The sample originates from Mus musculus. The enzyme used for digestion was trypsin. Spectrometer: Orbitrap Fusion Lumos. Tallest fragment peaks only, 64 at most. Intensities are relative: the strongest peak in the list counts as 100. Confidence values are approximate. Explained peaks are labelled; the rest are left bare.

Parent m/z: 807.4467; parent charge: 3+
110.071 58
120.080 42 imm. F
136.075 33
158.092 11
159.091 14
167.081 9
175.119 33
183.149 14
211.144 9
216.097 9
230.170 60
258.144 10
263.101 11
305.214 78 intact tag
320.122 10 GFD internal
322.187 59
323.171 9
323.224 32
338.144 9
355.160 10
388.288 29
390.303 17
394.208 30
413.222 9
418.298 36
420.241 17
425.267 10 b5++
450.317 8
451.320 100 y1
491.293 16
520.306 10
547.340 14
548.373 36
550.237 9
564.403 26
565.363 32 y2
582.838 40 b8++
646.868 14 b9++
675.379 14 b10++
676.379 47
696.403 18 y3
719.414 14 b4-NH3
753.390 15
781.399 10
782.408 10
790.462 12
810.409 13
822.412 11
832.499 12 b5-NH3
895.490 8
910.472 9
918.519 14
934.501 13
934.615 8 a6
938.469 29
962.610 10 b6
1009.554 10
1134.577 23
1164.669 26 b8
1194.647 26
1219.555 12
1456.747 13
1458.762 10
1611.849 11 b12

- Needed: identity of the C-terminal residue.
  Lysine [K].

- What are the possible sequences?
  (tmtpro)-RFGALLSDQGFDLMNK(tmtpro) (99%)

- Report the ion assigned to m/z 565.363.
  Peak at m/z 565.363, assigned y2: the last 2 residues (NK), charge 1+.

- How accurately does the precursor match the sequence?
  Error in ppm: +0.2 (calculated m/z 807.4466).